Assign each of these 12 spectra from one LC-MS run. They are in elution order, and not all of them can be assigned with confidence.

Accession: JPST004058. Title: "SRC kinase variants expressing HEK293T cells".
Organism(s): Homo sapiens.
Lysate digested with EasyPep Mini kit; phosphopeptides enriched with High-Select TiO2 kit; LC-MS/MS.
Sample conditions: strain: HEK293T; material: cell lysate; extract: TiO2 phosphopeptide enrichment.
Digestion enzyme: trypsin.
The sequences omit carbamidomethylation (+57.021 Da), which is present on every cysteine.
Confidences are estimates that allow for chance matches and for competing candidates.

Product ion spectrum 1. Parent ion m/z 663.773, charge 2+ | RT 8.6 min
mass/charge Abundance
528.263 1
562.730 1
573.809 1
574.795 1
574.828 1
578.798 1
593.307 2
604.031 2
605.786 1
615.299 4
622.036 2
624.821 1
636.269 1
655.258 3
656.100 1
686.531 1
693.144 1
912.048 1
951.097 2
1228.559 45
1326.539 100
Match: S(ph)RSRS(ph)PAYSR
Confidence in the match: speculative
Alternative assignments: SRS(ph)RS(ph)PAYSR [speculative]; SRSRS(ph)PAY(ph)SR [speculative]
Localization is not certain.
Assignments (top candidate): y5 = 593.307, b5-H3PO4 = 636.269, p-NH3^2+ = 655.258, p = 1326.539

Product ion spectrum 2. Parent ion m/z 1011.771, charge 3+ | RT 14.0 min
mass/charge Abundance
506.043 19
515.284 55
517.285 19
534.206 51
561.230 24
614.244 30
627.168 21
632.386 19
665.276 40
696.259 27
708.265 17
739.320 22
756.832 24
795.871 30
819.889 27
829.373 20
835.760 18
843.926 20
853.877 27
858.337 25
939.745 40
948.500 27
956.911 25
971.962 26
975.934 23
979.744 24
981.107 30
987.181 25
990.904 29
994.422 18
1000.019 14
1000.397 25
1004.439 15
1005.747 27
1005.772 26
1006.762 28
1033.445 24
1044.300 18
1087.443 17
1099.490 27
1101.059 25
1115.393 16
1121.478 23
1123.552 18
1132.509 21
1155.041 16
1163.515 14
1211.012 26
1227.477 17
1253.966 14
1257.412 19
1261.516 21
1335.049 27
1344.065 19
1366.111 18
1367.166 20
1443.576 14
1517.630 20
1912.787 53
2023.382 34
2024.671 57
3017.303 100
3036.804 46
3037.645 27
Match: ESSTESSQSAKPVSGQDTSGNTEGS(ph)PAAEK
Confidence in the match: tentative
Alternative assignments: ESSTESSQSAKPVSGQDTSGNT(ph)EGSPAAEK [speculative]; ESSTESSQSAKPVSGQDTS(ph)GNTEGSPAAEK [speculative]
Localization is not certain.
Taxon: Homo sapiens
Assignments (top candidate): y5 = 515.284, b5 = 534.206, y12^2+ = 614.244, b7 = 708.265, b16^2+ = 795.871, y17^2+ = 858.337, y28^3+ = 939.745, b20^2+ = 975.934, p-H2O^3+ = 1005.772, y22^2+ = 1099.490, y23^2+ = 1163.515, b25-H3PO4^2+ = 1211.012, y12 = 1227.477, b27-H2O^2+ = 1335.049, b27^2+ = 1344.065, y14 = 1443.576

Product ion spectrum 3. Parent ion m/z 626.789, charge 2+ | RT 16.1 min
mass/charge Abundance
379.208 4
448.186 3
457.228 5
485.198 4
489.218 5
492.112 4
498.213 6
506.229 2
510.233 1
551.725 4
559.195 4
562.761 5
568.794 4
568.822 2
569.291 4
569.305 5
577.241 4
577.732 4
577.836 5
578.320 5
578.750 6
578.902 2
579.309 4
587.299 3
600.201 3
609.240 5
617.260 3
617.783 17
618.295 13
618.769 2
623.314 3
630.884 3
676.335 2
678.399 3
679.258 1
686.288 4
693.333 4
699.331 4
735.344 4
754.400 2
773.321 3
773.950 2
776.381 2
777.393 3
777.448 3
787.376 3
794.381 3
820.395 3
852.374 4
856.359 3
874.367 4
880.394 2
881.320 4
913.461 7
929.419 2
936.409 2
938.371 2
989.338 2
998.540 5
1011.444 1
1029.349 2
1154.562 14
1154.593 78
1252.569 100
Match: AGIHTSGSLS(ph)SR
Confidence in the match: speculative
Alternative assignments: AGIHTSGS(ph)LSSR [speculative]; AGIHTSGSLSS(ph)R [speculative]
Localization is not certain.
Taxon: Homo sapiens
Assignments (top candidate): b4 = 379.208, y9-H3PO4^2+ = 457.228, y10^2+ = 562.761, p-H2O^2+ = 617.783, y6 = 686.288, b8-H2O = 693.333, y7 = 773.321, y8-H3PO4 = 776.381, y8-H2O = 856.359, y8 = 874.367, y9-H3PO4 = 913.461, p = 1252.569

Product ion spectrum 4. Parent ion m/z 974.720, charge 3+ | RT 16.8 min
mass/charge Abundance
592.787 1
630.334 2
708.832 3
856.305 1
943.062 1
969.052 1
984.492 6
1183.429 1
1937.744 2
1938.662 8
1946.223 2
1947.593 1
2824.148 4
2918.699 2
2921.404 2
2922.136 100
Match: TTES(ph)GSDSES(ph)KPDQEAEPQEAAGAQGR
Confidence in the match: speculative
Alternative assignments: TTESGS(ph)DSES(ph)KPDQEAEPQEAAGAQGR [speculative]; TTES(ph)GSDS(ph)ESKPDQEAEPQEAAGAQGR [speculative]; TTES(ph)GS(ph)DSESKPDQEAEPQEAAGAQGR [speculative]
Localization is not certain.
Assignments (top candidate): y12^2+ = 592.787, y7 = 630.334, b16-H3PO4^2+ = 856.305, p-NH3^3+ = 969.052, y10 = 984.492, b18-H3PO4 = 1937.744, b17 = 1938.662, p = 2922.136

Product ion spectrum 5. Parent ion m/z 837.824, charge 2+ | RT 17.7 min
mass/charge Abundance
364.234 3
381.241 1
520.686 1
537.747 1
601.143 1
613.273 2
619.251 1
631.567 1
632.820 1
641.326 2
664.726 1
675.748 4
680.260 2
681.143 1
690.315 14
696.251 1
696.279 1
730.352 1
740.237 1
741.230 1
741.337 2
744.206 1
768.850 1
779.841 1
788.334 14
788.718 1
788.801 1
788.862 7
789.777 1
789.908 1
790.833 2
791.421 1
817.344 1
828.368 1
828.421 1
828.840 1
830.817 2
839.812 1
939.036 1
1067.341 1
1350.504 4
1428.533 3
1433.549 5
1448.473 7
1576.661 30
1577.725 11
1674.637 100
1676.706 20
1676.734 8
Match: IIHEDGYS(ph)EDECK
Confidence in the match: fair
Alternative assignments: IIHEDGY(ph)SEDECK [speculative]
Localization is not certain.
Taxon: Homo sapiens
Assignments (top candidate): b3 = 364.234, b11-H2O^2+ = 675.748, y5 = 680.260, y8 = 1067.341, b11-H2O = 1350.504, y11 = 1448.473, p = 1674.637

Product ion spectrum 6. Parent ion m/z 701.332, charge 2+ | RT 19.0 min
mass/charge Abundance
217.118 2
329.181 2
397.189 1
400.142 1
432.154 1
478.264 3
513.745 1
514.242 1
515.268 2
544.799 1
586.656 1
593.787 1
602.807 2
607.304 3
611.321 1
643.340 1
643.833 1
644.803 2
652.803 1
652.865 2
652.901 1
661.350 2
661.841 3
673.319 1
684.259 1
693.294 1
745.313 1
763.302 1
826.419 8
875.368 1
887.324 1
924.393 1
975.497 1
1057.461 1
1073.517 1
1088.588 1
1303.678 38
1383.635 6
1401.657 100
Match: TNLSGRQS(ph)PSFK
Confidence in the match: fair
Alternative assignments: TNLS(ph)GRQSPSFK [speculative]
Localization is not certain.
Taxon: Homo sapiens
Assignments (top candidate): b3 = 329.181, y4 = 478.264, y10-H3PO4^2+ = 544.799, y10^2+ = 593.787, b6-H2O = 611.321, b8-H3PO4 = 826.419, b8 = 924.393, y9-H3PO4 = 975.497, y10-H3PO4 = 1088.588, p = 1401.657

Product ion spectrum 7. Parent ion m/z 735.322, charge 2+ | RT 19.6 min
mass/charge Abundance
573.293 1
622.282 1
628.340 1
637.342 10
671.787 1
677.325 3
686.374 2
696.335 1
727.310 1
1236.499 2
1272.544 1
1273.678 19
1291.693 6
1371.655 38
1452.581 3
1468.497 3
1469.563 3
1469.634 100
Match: RQSS(ph)S(ph)RFNLSK
Confidence in the match: speculative
Alternative assignments: RQS(ph)SS(ph)RFNLSK [speculative]; RQS(ph)S(ph)SRFNLSK [speculative]; RQSS(ph)SRFNLS(ph)K [speculative]
Localization is not certain.
Assignments (top candidate): b9 = 1236.499, p = 1469.634

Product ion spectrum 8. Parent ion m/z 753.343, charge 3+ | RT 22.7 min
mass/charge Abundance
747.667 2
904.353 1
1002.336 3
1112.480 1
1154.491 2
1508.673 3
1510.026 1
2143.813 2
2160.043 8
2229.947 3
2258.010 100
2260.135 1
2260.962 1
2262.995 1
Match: RSSLPLDHGS(ph)PAQENPESEK
Confidence in the match: speculative
Alternative assignments: RSS(ph)LPLDHGSPAQENPESEK [speculative]; RSSLPLDHGSPAQENPES(ph)EK [speculative]; RS(ph)SLPLDHGSPAQENPESEK [speculative]
Localization is not certain.
Assignments (top candidate): p-NH3^3+ = 747.667, b10-H2O = 1112.480, p = 2258.010

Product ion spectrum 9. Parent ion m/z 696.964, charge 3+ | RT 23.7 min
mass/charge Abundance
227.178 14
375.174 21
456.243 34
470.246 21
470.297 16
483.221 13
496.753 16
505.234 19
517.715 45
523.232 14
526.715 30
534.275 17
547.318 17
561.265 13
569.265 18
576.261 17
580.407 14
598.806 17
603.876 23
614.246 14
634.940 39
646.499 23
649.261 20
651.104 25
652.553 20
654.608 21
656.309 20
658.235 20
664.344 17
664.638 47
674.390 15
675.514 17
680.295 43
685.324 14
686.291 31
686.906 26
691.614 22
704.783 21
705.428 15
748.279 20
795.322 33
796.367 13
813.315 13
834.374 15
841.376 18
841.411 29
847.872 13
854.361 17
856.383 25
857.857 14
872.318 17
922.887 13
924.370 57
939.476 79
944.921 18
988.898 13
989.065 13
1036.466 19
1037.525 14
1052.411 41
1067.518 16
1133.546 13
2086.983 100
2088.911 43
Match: LIKDDAS(ph)DVQEDSAMEDK
Confidence in the match: good
Elemental formula: C81H134N21O39PS
Taxon: Homo sapiens
Residues whose order the peaks leave open: K3-D4, D5-V9, S13-K18
Assignments: b2 = 227.178, b9-H3PO4^2+ = 470.246, b4 = 470.297, y9-H2O^2+ = 517.715, y9^2+ = 526.715, b10-H3PO4^2+ = 534.275, b12-H3PO4^2+ = 656.309, y6 = 680.295, y7 = 795.322, b17-H3PO4^2+ = 922.887, y8 = 924.370, b9-H3PO4 = 939.476, y9 = 1052.411, b10-H3PO4 = 1067.518

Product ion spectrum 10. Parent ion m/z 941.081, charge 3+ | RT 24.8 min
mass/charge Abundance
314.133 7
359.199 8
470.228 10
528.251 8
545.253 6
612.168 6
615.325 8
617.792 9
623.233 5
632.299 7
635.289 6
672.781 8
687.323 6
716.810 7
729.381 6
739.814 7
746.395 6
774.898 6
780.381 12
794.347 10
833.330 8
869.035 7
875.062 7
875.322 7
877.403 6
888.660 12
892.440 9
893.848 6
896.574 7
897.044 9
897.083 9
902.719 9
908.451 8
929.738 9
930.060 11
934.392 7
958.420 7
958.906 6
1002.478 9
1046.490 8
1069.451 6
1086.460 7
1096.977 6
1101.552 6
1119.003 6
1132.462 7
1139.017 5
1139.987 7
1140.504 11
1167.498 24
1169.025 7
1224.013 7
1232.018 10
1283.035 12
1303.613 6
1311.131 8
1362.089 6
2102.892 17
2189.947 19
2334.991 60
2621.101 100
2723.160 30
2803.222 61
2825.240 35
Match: VTGTEGSSSTLVDY(ph)TSTSSTGGS(ph)PVRK
Confidence in the match: tentative
Alternative assignments: VTGTEGSSSTLVDYTS(ph)TSSTGGS(ph)PVRK [speculative]; VTGTEGSSSTLVDYTST(ph)SSTGGS(ph)PVRK [speculative]; VTGTEGSSSTLVDYT(ph)STSSTGGS(ph)PVRK [speculative]
Localization is not certain.
Assignments (top candidate): b4 = 359.199, b5-H2O = 470.228, y10^2+ = 528.251, b6 = 545.253, b7 = 632.299, y7 = 780.381, b11-H2O = 1002.478, y20-H3PO4^2+ = 1046.490, y20-H2O^2+ = 1086.460, b12-H2O = 1101.552, y22^2+ = 1167.498, y23^2+ = 1232.018, y19 = 2102.892, y20 = 2189.947, y25 = 2621.101

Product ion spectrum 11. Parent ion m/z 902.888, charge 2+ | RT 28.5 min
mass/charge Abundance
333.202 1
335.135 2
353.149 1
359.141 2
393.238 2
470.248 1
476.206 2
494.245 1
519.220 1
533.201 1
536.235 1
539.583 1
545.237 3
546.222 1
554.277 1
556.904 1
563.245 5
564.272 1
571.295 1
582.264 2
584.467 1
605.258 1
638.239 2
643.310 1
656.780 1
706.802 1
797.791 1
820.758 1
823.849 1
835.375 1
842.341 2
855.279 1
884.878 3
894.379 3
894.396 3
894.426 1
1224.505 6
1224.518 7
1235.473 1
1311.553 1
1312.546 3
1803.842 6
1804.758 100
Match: TGFSTSPESPY(ph)THWK
Confidence in the match: good
Alternative assignments: TGFSTSPES(ph)PYTHWK [speculative]
Localization is not certain.
Elemental formula: C79H110N19O28P
Taxon: Homo sapiens
Residues whose order the peaks leave open: T1-G2, F3-S4, P7-S9, P10-Y11, H13-K15
Assignments (top candidate): y3 = 470.248, b5-H2O = 476.206, y4-NH3 = 554.277, b6-H2O = 563.245, y4 = 571.295, y11^2+ = 706.802, y13^2+ = 823.849, b9 = 894.379, y9 = 1224.505, y10 = 1311.553, p = 1804.758

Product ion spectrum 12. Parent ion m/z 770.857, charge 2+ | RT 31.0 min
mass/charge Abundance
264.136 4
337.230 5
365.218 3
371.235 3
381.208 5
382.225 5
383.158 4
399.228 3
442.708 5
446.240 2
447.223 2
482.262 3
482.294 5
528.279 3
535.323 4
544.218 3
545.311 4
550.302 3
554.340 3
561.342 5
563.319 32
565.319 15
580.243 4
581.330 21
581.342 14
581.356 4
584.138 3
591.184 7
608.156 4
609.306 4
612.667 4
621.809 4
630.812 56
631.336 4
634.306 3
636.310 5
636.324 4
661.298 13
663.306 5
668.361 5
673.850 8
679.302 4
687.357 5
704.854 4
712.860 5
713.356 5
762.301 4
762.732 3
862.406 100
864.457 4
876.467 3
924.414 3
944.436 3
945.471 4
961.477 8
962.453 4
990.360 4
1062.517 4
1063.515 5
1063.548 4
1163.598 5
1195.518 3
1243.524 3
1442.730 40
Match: S(ph)LPTTVPESPNYR
Confidence in the match: good
Elemental formula: C64H102N17O25P
Taxon: Homo sapiens
Residues whose order the peaks leave open: P3-T4, P7-E8, S9-R13
Assignments: b4-H3PO4 = 381.208, b5-H3PO4 = 482.262, b5 = 580.243, b6-H3PO4 = 581.330, y11-H2O^2+ = 621.809, y11^2+ = 630.812, y5 = 636.310, b6-H2O = 661.298, b6 = 679.302, y12^2+ = 687.357, y7 = 862.406, y8-NH3 = 944.436, y8 = 961.477, y9 = 1062.517